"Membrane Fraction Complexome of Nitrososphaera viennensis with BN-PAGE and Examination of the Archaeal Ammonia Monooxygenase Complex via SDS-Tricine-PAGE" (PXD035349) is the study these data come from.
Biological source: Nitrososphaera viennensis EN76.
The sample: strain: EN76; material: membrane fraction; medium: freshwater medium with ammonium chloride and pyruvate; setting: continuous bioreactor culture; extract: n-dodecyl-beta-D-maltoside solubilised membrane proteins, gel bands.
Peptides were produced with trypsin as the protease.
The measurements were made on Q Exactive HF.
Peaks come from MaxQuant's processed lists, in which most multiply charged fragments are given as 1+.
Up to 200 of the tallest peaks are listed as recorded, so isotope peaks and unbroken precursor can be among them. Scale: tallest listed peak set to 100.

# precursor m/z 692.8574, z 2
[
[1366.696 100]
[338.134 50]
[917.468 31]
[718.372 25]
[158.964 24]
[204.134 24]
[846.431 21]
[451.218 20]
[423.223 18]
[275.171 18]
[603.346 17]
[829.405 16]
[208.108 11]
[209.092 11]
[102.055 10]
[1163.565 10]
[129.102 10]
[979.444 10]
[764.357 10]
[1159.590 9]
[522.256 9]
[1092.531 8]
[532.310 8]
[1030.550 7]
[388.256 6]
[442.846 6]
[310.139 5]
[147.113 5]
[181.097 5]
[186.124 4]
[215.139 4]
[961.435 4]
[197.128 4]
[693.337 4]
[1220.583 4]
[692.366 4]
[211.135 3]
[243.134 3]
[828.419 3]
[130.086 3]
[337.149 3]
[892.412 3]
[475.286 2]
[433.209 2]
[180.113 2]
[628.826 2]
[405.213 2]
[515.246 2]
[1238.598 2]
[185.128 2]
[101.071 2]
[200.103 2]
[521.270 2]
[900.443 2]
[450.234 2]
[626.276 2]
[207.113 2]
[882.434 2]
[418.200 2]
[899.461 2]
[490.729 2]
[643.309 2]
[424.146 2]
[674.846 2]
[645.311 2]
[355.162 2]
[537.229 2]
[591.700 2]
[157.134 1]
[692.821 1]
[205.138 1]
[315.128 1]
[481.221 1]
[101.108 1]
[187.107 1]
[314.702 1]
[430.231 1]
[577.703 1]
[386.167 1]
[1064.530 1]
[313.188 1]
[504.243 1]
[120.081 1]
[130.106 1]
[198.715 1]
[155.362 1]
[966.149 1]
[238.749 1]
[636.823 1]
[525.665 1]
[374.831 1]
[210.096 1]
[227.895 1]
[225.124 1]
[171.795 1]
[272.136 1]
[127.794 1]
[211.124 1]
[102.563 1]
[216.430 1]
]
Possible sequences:
- QPELAQDAGSLAGK	0.99
Modified residues: none; Elemental formula: C58H97N17O22; Precursor mass error: +0.6 ppm; Explained intensity: 64%; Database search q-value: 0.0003; Protein match: Putative PQQ dependent glucose 1-dehydrogenase (NVIE_023630, A0A060HMB7); Precursor neutral mass: 1383.700 Da
Peak identities: 147.11 y1 +K | 204.13 y2 +G | 275.17 y3 +A | 388.26 y4 +L | 475.29 y5 +S | 532.31 y6 +G | 603.35 y7 +A | 718.37 y8 +D | 846.43 y9 +Q | 917.47 y10 +A | 1030.55 y11 +L | 1159.59 y12 +E | 628.83 y13++ +P | 355.16 b3 +QPE | 1238.60 b13 | 129.10 y1-H2O | 130.09 y1-NH3 | 186.12 y2-H2O | 187.11 y2-NH3 | 828.42 y9-H2O | 829.41 y9-NH3 | 899.46 y10-H2O | 900.44 y10-NH3 | 208.11 b2-H2O | 209.09 b2-NH3 | 337.15 b3-H2O | 338.13 b3-NH3 | 450.23 b4-H2O | 451.22 b4-NH3 | 521.27 b5-H2O | 522.26 b5-NH3 | 764.36 b7-H2O | 892.41 b9-H2O | 979.44 b10-H2O | 1092.53 b11-H2O | 1163.57 b12-H2O | 1220.58 b13-H2O | 101.07 a1 | 157.13 internal LA-CO | 185.13 internal LA | 200.10 internal AQ | 215.14 internal EL-CO | 225.12 internal EL-H2O | 243.13 internal EL | 313.19 internal LAQ | 315.13 internal AQD | 386.17 internal AQDA | 101.11 imm K | 102.06 imm E | 130.11 y1-H2O isotope | 205.14 y2 isotope | 210.10 b2-NH3 isotope